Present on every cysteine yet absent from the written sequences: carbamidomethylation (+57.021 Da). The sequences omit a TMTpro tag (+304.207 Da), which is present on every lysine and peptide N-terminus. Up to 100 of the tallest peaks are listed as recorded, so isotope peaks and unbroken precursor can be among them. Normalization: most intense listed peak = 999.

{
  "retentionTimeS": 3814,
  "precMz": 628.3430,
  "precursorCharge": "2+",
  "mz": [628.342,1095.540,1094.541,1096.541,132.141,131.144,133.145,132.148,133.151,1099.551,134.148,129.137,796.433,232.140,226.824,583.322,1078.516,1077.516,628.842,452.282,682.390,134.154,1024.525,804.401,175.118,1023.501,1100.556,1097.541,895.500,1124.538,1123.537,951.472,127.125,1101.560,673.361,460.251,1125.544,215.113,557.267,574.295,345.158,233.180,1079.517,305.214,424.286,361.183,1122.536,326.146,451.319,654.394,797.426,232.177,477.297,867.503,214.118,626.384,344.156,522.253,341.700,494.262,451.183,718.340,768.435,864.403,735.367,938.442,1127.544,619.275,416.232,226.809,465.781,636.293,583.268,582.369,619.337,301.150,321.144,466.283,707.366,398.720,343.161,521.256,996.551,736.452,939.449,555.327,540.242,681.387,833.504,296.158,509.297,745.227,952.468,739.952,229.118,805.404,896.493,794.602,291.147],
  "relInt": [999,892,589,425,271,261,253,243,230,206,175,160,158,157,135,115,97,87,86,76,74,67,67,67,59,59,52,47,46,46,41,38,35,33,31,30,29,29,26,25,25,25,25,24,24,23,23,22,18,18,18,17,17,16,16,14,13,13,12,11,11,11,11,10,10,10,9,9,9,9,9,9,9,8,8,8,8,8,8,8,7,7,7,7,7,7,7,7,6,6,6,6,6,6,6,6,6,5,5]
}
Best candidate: FMVNVEGR (very strong)
PTMs: only the fixed ones | Molecular formula: C49[13C]7H91N13[15N]2O15S | Precursor mass error: -0.1 ppm | Share of listed intensity explained: 54% | Bonds covered: 7 of 7 | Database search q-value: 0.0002 | Order not shown by the fragments: none
Annotation: 175.118 y1 +R, 232.140 y2 +G, 361.183 y3 +E, 460.251 y4 +V, 574.295 y5 +N, 673.361 y6 +V, 804.401 y7 +M, 452.282 b1 +F, 583.322 b2 +M, 682.390 b3 +V, 796.433 b4 +N, 895.500 b5 +V, 215.113 y2-NH3, 344.156 y3-NH3, 557.267 y5-NH3, 424.286 a1, 555.327 a2, 654.394 a3, 768.435 a4, 867.503 a5, 619.337 p-H2O^2, 628.342 p^2, 343.161 internal NVE, 345.158 internal MVN, 305.214 cleaved tag, 127.125 tag reporter, 129.137 tag reporter, 131.144 tag reporter, 132.141 tag reporter, 132.148 tag reporter, 133.145 tag reporter, 133.151 tag reporter, 134.148 tag reporter, 134.154 tag reporter, 628.842 p^2+i, 805.404 y7+i

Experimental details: The protease here was trypsin. Recorded on Orbitrap Fusion Lumos.